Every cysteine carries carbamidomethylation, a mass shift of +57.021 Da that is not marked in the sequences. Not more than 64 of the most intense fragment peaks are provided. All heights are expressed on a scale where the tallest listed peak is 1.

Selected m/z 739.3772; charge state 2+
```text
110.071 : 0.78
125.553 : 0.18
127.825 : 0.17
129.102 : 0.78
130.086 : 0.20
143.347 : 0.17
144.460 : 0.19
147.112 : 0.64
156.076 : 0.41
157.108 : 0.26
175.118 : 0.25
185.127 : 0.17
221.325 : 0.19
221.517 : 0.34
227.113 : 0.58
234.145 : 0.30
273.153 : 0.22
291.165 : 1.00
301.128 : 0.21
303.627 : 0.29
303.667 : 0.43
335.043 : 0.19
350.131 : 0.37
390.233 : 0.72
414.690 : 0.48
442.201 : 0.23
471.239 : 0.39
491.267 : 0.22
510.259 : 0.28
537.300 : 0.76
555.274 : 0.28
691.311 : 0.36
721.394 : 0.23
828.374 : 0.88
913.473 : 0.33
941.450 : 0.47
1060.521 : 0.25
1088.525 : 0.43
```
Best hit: RQYENHIFVGSK
Probability: 0.99
PTMs: none
Monoisotopic mass: 1476.7474 Da
Precursor error: -5.1 ppm
Intensity explained: 58%
Cleavages seen: 7 of 11
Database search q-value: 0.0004
Protein's organism: Homo sapiens
Precursor neutral mass: 1476.740 Da
Marked peaks:
  147.11 y1
  234.15 y2
  291.17 y3
  390.23 y4
  537.30 y5
  691.31 b5
  828.37 b6
  414.69 b6++
  941.45 b7
  471.24 b7++
  1088.53 b8
  129.10 y1-H2O
  130.09 y1-NH3
  273.15 y3-H2O
  110.07 imm H

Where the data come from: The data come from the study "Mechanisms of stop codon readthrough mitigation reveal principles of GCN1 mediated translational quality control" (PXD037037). The study covers Caenorhabditis elegans and Homo sapiens. Proteins were proteolysed with trypsin. For these measurements the instrument was Q Exactive HF and fragmentation was done by HCD.